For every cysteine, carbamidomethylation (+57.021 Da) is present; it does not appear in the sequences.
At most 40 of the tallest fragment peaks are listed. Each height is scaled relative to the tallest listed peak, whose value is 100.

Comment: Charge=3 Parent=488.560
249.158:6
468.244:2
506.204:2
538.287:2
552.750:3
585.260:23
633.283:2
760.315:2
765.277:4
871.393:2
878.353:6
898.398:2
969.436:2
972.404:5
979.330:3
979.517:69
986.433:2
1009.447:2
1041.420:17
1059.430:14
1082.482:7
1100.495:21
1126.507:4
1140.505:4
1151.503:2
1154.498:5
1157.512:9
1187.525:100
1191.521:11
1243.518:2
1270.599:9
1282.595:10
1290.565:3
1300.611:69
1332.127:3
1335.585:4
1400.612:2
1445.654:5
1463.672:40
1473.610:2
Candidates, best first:
1) YISPDQLADLYK and a calcium ion in place of two protons (+37.947 Da), position not fixed by the fragments (prob. 0.85)
2) none of these (prob. 0.15)
Protein match: Alpha-enolase (ENO1, P06733)
Taxon: Homo sapiens
Annotated peaks:
m/z 1187.525: y(10)
m/z 1300.611: y(11)
m/z 1463.672: p
m/z 585.260: y(10)-H2O^2
m/z 1100.495: y(9)
m/z 1041.420: b(9)
m/z 1282.595: y(11)-H2O
m/z 1082.482: y(9)-H2O
m/z 249.158: a(2)
m/z 1154.498: b(10)
m/z 1126.507: a(10)
m/z 538.287: y(4)

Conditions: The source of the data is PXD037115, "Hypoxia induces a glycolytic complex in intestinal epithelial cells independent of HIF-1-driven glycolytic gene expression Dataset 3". The sample is from Homo sapiens. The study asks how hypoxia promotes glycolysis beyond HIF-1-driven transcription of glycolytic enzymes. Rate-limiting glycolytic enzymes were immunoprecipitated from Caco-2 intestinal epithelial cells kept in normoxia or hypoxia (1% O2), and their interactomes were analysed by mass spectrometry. Experimental condition: strain: Caco-2; material: cells. The digestion used trypsin. These spectra were measured on Q Exactive. Peaks come from MaxQuant's processed lists, in which most multiply charged fragments are given as 1+.